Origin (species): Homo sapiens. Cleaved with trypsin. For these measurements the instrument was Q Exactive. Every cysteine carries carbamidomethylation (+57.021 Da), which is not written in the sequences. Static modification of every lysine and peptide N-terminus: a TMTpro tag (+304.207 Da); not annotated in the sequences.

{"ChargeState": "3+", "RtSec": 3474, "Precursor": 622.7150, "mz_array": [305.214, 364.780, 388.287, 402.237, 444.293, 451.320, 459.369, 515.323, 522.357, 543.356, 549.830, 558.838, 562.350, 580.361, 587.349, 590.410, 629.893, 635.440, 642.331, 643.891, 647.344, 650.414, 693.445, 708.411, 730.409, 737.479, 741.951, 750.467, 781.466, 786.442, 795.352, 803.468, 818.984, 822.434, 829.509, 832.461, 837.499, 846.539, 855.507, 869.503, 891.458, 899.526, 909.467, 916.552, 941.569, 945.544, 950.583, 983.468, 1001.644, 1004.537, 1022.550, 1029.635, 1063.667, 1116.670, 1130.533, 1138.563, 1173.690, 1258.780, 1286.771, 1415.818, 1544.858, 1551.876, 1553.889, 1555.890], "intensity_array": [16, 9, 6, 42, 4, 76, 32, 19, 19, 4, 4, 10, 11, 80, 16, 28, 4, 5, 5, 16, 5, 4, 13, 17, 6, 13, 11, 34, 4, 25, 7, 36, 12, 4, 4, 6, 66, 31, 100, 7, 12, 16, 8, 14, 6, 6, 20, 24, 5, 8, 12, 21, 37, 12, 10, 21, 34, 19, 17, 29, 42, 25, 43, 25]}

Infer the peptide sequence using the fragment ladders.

The 3+ precursor ion, m/z 622.7150, has neutral mass 1865.123 Da.

The y ladder begins at 19.018 (water plus a proton) and is read from the C-terminus:
y1 451.320: +432.302 = K(+304.21)
y2 580.361: +129.041 = E
y3 693.445: +113.084 = L/I
y4 750.467: +57.022 = G
y5 837.499: +87.032 = S
y6 950.583: +113.084 = L/I
y7 1063.667: +113.084 = L/I
Delta mass, final y ion to intact peptide (MH+): 802.46 = an open gap

b fragments, read from the N-terminus, starting with one proton (1.007):
b? 803.468: +802.461 = an open gap
b? 916.552: +113.084 = L/I
b? 1029.635: +113.083 = L/I
b? 1116.670: +87.035 = S
b? 1173.690: +57.020 = G
b? 1286.771: +113.081 = L/I
b? 1415.818: +129.047 = E
From the final b ion to the whole peptide (MH+ minus water): 432.30 = K(+304.21)

Together the steps give (802.461 Da)LLSGLEK, with each open stretch written as its mass. I and L are not distinguished.

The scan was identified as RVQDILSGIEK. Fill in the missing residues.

[+304.2071]-RVQD weighs 802.462, for the gap of 802.461.
The whole peptide comes to 1865.123 Da, against 1865.123 measured.

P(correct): 99%
Explained peaks: 451.320 y1; 580.361 y2; 693.445 y3; 750.467 y4; 837.499 y5; 950.583 y6; 1063.667 y7; 803.468 b4; 402.237 b4++; 916.552 b5; 1029.635 b6; 515.323 b6++; 1116.670 b7; 558.838 b7++; 1173.690 b8; 587.349 b8++; 1286.771 b9; 643.891 b9++; 1415.818 b10; 708.411 b10++; 562.350 y2-H2O; 543.356 b2-NH3; 786.442 b4-NH3; 899.526 b5-NH3; 549.830 b7-H2O++; 1001.644 a6; 1258.780 a9; 305.214 tag ion